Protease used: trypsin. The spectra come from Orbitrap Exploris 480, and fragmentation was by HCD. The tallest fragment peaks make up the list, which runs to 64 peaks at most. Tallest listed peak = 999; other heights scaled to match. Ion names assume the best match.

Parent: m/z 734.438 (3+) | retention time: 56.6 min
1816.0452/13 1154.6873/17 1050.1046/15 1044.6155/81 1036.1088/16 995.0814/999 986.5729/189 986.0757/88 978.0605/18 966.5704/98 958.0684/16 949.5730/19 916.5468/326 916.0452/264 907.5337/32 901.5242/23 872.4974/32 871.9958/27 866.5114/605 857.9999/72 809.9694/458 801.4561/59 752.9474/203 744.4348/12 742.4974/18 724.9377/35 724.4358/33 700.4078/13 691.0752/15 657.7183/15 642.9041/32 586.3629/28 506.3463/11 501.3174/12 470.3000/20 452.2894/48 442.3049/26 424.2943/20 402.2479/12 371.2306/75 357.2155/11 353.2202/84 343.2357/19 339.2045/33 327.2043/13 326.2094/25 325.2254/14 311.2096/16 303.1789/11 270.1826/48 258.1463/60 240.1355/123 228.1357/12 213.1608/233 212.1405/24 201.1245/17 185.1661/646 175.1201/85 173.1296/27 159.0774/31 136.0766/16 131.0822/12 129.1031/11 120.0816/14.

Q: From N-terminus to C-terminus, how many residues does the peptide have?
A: Length: 19 residues.

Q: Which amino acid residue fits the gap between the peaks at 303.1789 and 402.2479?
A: The separation is 99.0690, consistent with valine (V) at residue mass 99.0684.

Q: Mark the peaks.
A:
175.1201 y1 +R
303.1789 y2 +Q
402.2479 y3 +V
501.3174 y4 +V
742.4974 y6 +KL
506.3463 y8++ +LR
586.3629 y9++ +C[+57.0215]
642.9041 y10++ +L
724.4358 y11++ +Y
752.9474 y12++ +G
809.9694 y13++ +N
866.5114 y14++ +L
916.0452 y15++ +V
966.5704 y16++ +T
995.0814 y17++ +G
1044.6155 y18++ +V
213.1608 b2 +LV
270.1826 b3 +G
371.2306 b4 +T
470.3000 b5 +V
1154.6873 y9-NH3
744.4348 y12-NH3++
801.4561 y13-NH3++
857.9999 y14-NH3++
907.5337 y15-NH3++
986.0757 y17-H2O++
986.5729 y17-NH3++
1036.1088 y18-NH3++
353.2202 b4-H2O
452.2894 b5-H2O
185.1661 a2
343.2357 a4
442.3049 a5
131.0822 int GT-CO
159.0774 int GT
173.1296 int TV-CO
201.1245 int TV
228.1357 int LN
240.1355 int VGT-H2O
258.1463 int VGT
327.2043 int VLN
357.2155 int VGTV
136.0766 immonium Y
724.9377 y11++ isotope
916.5468 y15++ isotope

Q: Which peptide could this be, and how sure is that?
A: LVGTVLNGYLC[+57.0215]LRKLVVQR - 99%

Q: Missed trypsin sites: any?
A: 2, after R13 and K14.

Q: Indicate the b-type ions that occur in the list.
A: b2, b3, b4 and b5.